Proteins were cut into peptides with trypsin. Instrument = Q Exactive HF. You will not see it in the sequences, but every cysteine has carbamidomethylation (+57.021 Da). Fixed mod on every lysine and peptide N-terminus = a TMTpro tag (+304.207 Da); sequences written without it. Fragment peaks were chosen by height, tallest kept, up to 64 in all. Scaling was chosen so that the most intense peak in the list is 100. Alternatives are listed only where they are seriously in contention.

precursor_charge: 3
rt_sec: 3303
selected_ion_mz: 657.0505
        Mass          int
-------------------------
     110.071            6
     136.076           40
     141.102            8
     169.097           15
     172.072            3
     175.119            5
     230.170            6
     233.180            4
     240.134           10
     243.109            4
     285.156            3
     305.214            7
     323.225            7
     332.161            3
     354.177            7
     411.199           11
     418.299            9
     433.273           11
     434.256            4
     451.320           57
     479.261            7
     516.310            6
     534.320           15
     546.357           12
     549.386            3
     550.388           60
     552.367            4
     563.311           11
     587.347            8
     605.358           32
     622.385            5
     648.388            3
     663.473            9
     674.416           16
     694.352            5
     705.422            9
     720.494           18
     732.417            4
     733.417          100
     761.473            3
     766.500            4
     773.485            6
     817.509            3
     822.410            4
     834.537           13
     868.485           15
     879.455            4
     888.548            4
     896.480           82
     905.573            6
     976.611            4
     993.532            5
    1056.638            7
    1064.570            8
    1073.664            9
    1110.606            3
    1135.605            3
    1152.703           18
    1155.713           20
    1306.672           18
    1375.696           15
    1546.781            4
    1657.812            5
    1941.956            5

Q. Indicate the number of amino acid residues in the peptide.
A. The peptide is 13 residues long.

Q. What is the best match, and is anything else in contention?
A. QTAQYPAANGLVK - 0.99

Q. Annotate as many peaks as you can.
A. 451.32 y1 | 550.39 y2 | 663.47 y3 | 720.49 y4 | 834.54 y5 | 905.57 y6 | 976.61 y7 | 1073.66 y8 | 433.27 b1 | 534.32 b2 | 605.36 b3 | 733.42 b4 | 896.48 b5 | 993.53 b6 | 1064.57 b7 | 1135.61 b8 | 1306.67 b10 | 817.51 y5-NH3 | 888.55 y6-NH3 | 1056.64 y8-NH3 | 516.31 b2-H2O | 587.35 b3-H2O | 879.46 b5-NH3 | 705.42 a4 | 868.49 a5 | 141.10 int PA-CO | 169.10 int PA | 172.07 int NG | 240.13 int PAA | 243.11 int ANG | 285.16 int NGL | 332.16 int YPA | 354.18 int PAAN | 411.20 int PAANG | 136.08 imm. Y | 305.21 cleaved tag

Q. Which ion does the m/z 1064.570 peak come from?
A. Ion b7 is the peak at m/z 1064.570: the first 7 residues (QTAQYPA), charge 1+.

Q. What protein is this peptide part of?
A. Complement C1q subcomponent subunit C (C1qc, P31722), residues 127 to 139.

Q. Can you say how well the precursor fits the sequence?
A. Against the calculated m/z of 657.0503, the error is +0.4 ppm.